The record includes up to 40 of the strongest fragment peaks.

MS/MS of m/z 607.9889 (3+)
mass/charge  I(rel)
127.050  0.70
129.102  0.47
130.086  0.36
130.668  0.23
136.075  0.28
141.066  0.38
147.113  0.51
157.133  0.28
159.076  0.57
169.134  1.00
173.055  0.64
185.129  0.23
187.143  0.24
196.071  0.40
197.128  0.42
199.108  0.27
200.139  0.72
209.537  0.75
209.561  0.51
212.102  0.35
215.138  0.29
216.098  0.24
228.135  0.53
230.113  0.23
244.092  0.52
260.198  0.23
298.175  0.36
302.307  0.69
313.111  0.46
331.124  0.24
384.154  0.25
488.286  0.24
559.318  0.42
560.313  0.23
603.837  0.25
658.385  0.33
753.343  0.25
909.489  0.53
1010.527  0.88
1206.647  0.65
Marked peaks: y1-H2O at 129.102; y1-NH3 at 130.086; y1 at 147.113; b2 at 173.055; int(ASA-H2O) at 212.102; a3 at 216.098; int(ASA) at 230.113; b3 at 244.092; y2 at 260.198; int(TPV) at 298.175; b4-H2O at 313.111; b4 at 331.124; b5-H2O at 384.154; y4 at 488.286; y5 at 559.318; y12^2 at 603.837; y6 at 658.385; y9 at 909.489; y10 at 1010.527; y12 at 1206.647
Candidate: GDASALTPVTGGHVANNIK - firm, 99%
Theoretical neutral mass: 1820.9381 Da | Matched intensity: 48% | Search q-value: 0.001

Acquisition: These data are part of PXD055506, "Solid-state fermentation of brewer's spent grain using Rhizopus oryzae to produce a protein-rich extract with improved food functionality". The study's record names Hordeum vulgare and Rhizopus arrhizus. The sample was digested using trypsin. Acquisition: HCD on Q Exactive HF.